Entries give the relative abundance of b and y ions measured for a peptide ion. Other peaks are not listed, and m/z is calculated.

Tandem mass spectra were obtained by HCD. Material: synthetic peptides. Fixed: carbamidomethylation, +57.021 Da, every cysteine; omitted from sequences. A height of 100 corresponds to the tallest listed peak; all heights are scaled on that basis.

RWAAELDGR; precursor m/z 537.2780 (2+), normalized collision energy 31
175.12	4	y(1)
232.14	100	y(2)
343.19	1	b(2)
414.22	1	b(3)
460.25	5	y(4)
485.26	3	b(4)
589.29	1	y(5)
614.30	12	b(5)
660.33	3	y(6)
727.39	4	b(6)
731.37	7	y(7)
842.42	71	b(7)
899.44	4	b(8)
917.45	15	y(8)

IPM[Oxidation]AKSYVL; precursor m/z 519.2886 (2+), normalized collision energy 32
132.10	22	y(1)
211.14	5	b(2)
231.17	9	y(2)
358.18	2	b(3)
404.21	3	b(7)++
429.22	2	b(4)
462.75	100	y(8)++
557.31	4	b(5)
609.36	3	y(5)
644.34	2	b(6)
680.40	9	y(6)
807.41	6	b(7)
827.43	11	y(7)
906.48	6	b(8)
924.49	10	y(8)

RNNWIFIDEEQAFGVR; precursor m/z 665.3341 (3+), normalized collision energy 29
175.12	34	y(1)
286.14	16	b(4)++
331.21	30	y(3)
385.19	9	b(3)
478.28	48	y(4)
549.31	59	y(5)
571.27	53	b(4)
659.31	19	b(10)++
677.37	47	y(6)
684.36	100	b(5)
806.42	40	y(7)
831.43	84	b(6)
935.46	33	y(8)
944.51	31	b(7)
1050.49	72	y(9)
1059.54	28	b(8)
1163.57	22	y(10)
1310.64	10	y(11)

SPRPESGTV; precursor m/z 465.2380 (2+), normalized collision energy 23
118.09	39	y(1)
185.09	2	b(2)
219.13	21	y(2)
276.16	2	y(3)
327.66	2	b(6)++
341.19	9	b(3)
356.17	4	b(7)++
363.19	2	y(4)
406.70	47	b(8)++
421.72	4	y(8)++
567.29	13	b(5)
589.28	7	y(6)
654.32	15	b(6)
711.34	51	b(7)
745.38	2	y(7)
812.39	100	b(8)

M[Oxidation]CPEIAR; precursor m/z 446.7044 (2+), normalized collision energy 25
175.12	3	y(1)
246.16	5	y(2)
293.17	12	y(5)++
308.07	26	b(2)
359.24	5	y(3)
373.19	1	y(6)++
488.28	4	y(4)
585.34	100	y(5)
745.37	7	y(6)

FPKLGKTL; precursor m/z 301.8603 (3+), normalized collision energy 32
132.10	49	y(1)
233.15	74	y(2)
245.13	8	b(2)
330.23	21	y(6)++
361.24	44	y(3)
373.22	3	b(3)
378.75	23	y(7)++
418.27	100	y(4)
531.35	54	y(5)
659.45	77	y(6)

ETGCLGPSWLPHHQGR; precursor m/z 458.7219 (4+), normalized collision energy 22
231.10	2	b(2)
232.14	8	y(2)
249.13	1	y(4)++
317.66	5	y(5)++
344.18	1	y(8)+++
360.20	58	y(3)
366.19	41	y(6)++
405.54	94	y(10)+++
422.73	15	y(7)++
424.55	35	y(11)+++
448.15	18	b(4)
462.25	13	y(12)+++
497.26	22	y(4)
515.59	5	y(13)+++
515.77	34	y(8)++
534.60	4	y(14)+++
559.29	44	y(9)++
561.23	1	b(5)
607.81	100	y(10)++
618.26	9	b(6)
634.32	50	y(5)
636.32	36	y(11)++
668.31	8	b(12)++
692.87	8	y(12)++
731.37	17	y(6)
802.34	1	b(8)
844.45	1	y(7)

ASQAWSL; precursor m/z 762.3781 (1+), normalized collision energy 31
159.08	6	b(2)
219.13	9	y(2)
287.14	86	b(3)
358.17	100	b(4)
405.21	13	y(3)
544.25	33	b(5)
631.28	14	b(6)

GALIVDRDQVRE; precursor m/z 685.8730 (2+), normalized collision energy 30
148.06	9	y(1)
242.15	31	b(3)
304.16	5	y(2)
355.23	15	b(4)
401.71	100	y(6)++
403.23	4	y(3)
531.29	51	y(4)
565.30	5	y(9)++
569.33	4	b(6)
612.35	42	b(11)++
621.84	69	y(10)++
646.32	5	y(5)
657.36	4	y(11)++
725.43	4	b(7)
802.42	5	y(6)
840.46	41	b(8)
968.52	4	b(9)
1067.58	4	b(10)

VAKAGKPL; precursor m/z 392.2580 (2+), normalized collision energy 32
171.11	19	b(2)
229.15	100	y(2)
307.21	38	y(6)++
326.71	3	b(7)++
342.72	30	y(7)++
357.25	7	y(3)
370.24	14	b(4)
414.27	13	y(4)
427.27	4	b(5)
485.31	56	y(5)
555.36	7	b(6)
613.40	31	y(6)
684.44	15	y(7)

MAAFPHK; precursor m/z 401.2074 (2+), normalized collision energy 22
147.11	6	y(1)
203.08	51	b(2)
274.12	17	b(3)
284.17	6	y(2)
300.17	5	y(5)++
335.69	15	y(6)++
381.22	36	y(3)
421.19	2	b(4)
528.29	17	y(4)
599.33	100	y(5)
655.30	4	b(6)
670.37	89	y(6)

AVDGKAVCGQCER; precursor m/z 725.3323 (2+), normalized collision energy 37
171.11	13	b(2)
175.12	15	y(1)
286.14	9	b(3)
343.16	4	b(4)
464.19	6	y(3)
471.26	11	b(5)
542.29	17	b(6)
554.26	5	y(9)++
582.77	9	y(10)++
592.25	3	y(4)
640.28	4	y(11)++
649.27	21	y(5)
689.81	3	y(12)++
809.30	66	y(6)
908.37	59	y(7)
979.41	100	y(8)
1107.50	7	y(9)
1164.52	12	y(10)
1279.55	17	y(11)

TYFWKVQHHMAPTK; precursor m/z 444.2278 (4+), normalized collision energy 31
147.11	44	y(1)
248.16	15	y(2)
265.12	23	b(2)
342.68	37	y(6)++
345.21	62	y(3)
392.88	4	y(10)+++
411.21	20	y(7)++
412.19	5	b(3)
416.25	33	y(4)
454.91	29	y(11)+++
475.24	6	y(8)++
503.93	71	y(12)+++
524.77	44	y(9)++
547.29	32	y(5)
558.29	22	y(13)+++
588.82	100	y(10)++
614.31	5	b(9)++
681.86	64	y(11)++
684.35	27	y(6)
755.39	8	y(12)++
821.41	16	y(7)
949.47	11	y(8)
1048.54	12	y(9)